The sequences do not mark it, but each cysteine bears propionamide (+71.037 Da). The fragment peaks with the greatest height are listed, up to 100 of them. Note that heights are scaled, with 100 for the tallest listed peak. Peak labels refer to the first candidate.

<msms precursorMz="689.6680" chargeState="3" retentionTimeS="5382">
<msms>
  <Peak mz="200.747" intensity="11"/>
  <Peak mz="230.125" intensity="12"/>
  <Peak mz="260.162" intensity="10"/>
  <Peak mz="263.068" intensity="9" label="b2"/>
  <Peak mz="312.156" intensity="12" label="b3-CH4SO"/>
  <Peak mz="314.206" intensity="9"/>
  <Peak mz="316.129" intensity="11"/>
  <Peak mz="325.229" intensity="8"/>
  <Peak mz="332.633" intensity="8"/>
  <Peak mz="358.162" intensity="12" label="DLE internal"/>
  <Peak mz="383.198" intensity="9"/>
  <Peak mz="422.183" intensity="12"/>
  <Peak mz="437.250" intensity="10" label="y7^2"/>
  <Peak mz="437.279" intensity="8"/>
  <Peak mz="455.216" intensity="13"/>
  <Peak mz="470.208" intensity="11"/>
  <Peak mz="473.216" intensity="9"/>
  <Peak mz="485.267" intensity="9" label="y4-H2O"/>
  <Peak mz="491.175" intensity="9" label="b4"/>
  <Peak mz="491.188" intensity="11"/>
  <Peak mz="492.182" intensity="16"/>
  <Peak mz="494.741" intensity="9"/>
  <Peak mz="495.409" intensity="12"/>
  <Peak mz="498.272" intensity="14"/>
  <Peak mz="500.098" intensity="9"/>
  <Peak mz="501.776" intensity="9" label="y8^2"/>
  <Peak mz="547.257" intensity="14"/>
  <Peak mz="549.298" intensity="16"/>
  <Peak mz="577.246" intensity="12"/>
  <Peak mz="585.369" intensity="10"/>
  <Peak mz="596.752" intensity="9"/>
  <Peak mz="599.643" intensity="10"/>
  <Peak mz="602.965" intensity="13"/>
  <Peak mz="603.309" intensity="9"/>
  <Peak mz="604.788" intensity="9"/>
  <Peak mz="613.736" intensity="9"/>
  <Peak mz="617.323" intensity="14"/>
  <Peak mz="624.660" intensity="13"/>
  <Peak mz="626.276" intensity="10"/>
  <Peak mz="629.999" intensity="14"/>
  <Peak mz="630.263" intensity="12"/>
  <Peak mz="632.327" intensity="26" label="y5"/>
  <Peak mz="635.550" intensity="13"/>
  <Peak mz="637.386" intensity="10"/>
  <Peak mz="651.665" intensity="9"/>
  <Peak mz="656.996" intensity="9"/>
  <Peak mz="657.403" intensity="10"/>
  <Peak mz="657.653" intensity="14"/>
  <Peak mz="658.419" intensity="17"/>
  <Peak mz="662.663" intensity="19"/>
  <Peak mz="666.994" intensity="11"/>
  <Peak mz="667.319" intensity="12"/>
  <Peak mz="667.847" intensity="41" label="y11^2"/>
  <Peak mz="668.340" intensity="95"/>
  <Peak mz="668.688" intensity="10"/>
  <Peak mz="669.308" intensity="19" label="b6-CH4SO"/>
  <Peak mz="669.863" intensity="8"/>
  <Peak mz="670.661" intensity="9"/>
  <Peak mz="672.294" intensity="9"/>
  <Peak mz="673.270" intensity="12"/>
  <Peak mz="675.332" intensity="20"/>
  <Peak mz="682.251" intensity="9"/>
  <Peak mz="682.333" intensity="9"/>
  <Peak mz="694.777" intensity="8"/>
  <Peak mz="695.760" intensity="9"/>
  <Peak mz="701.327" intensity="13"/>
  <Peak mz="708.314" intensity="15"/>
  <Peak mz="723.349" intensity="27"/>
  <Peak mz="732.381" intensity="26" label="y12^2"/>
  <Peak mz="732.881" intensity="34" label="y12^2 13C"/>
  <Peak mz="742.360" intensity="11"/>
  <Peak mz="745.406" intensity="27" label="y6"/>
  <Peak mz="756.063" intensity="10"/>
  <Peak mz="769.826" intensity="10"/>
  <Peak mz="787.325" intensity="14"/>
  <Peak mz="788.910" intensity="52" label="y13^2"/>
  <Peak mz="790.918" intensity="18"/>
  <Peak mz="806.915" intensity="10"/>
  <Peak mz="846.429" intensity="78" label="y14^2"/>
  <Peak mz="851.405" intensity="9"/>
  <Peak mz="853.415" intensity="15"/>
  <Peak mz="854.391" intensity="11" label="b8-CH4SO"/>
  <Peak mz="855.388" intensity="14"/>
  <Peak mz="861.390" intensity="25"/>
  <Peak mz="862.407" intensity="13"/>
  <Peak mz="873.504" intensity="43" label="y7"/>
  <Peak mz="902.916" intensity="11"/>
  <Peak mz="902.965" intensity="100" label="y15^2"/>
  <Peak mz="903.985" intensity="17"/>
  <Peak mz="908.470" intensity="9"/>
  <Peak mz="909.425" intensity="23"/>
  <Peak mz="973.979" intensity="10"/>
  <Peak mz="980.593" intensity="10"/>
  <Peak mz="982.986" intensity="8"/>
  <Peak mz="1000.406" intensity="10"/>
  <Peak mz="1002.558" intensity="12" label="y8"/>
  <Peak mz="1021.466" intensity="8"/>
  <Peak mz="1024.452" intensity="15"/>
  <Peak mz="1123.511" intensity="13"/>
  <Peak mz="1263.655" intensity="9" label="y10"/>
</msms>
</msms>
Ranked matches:
- DM[Oxidation]IDLEANFEKIENELK (99%)
PTMs: oxidation on M2
Monoisotopic mass: 2065.9878 Da
Precursor error: -2.7 ppm
Matched intensity: 35%
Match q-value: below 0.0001
From protein: V-type proton ATPase 116 kDa subunit a 1 (ATP6V0A1, Q93050)
Protein positions: 93-109
Organism: Homo sapiens
Residues the ladder does not order: D1-M2, N8-F9, E13-K17

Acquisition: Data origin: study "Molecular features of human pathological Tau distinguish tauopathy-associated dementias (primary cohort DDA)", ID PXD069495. The sample derives from Homo sapiens. Pathological Tau was isolated from post-mortem brains of people with different tauopathies (Alzheimer disease, familial AD, chronic traumatic encephalopathy, corticobasal degeneration, Pick's disease, progressive supranuclear palsy, dementia with Lewy bodies) and healthy controls to map disease-specific post-translational modifications. This subset holds data-dependent acquisition runs of sarkosyl-insoluble Tau fractions from Alzheimer disease and chronic traumatic encephalopathy cases. Experimental condition: material: cerebral cortex; clinical group: chronic traumatic encephalopathy; extract: sarkosyl-insoluble fraction. enzyme=trypsin. The instrument used was timsTOF Pro.